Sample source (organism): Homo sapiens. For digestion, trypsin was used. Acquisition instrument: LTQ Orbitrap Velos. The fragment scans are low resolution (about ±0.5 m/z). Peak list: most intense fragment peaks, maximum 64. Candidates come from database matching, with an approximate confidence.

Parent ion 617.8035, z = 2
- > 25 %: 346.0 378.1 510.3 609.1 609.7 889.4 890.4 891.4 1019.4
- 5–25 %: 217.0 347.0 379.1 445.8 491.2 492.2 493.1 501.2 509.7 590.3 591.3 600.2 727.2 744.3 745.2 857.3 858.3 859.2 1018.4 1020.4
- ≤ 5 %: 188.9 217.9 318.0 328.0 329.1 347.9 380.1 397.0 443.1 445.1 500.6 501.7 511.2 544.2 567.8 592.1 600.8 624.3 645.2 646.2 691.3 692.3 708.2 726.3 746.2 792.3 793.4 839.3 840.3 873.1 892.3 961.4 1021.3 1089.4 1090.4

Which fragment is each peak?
[(609.1, "precursor-H2O++"), (889.4, "y8"), (346.0, "b3"), (378.1, "y3"), (609.7, "precursor-NH3++"), (491.2, "y4"), (217.0, "b2"), (857.3, "b8"), (744.3, "b7"), (509.7, "y9++"), (1018.4, "y9"), (590.3, "y5"), (691.3, "y6"), (726.3, "b7-H2O"), (328.0, "b3-H2O"), (645.2, "b6"), (445.1, "y8++"), (544.2, "b5"), (839.3, "b8-H2O"), (188.9, "a2"), (443.1, "b4"), (792.3, "y7"), (646.2, "b6 13C"), (318.0, "a3")]

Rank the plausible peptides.
TDEPTTVICQK
Confidence in the match: confident, 99%